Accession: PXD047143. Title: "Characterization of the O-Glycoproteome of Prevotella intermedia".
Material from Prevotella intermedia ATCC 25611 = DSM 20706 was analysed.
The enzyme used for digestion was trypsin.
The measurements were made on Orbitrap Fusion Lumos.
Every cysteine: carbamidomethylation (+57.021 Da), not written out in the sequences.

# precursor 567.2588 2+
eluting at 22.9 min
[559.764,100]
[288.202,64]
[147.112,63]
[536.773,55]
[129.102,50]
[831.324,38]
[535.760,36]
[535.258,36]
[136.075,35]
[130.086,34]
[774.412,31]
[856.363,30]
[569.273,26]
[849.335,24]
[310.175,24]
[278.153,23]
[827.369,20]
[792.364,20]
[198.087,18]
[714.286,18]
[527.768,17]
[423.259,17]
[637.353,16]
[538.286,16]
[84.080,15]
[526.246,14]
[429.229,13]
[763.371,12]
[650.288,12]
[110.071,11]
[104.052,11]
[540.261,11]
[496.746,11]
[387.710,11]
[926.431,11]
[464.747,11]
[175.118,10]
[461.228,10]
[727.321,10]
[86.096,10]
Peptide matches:
1. RPM(ox)YYEMK (0.90)
Elemental formula: C50H76N12O14S2 | Share of listed intensity explained: 37% | Cleavages seen: 3 of 7 | Neutral mass: 1132.503 Da | Residues the ladder does not order: R1-Y5
Interpreted peaks:
147.112: y1+
129.102: y1-H2O+
535.760: p-CH4SO++ isotope
535.258: p-CH4SO++
136.075: Y immonium
130.086: y1-NH3+
856.363: b6+
278.153: y2+
792.364: b6-CH4SO+
84.080: K-NH3 immonium
104.052: M immonium
727.321: b5+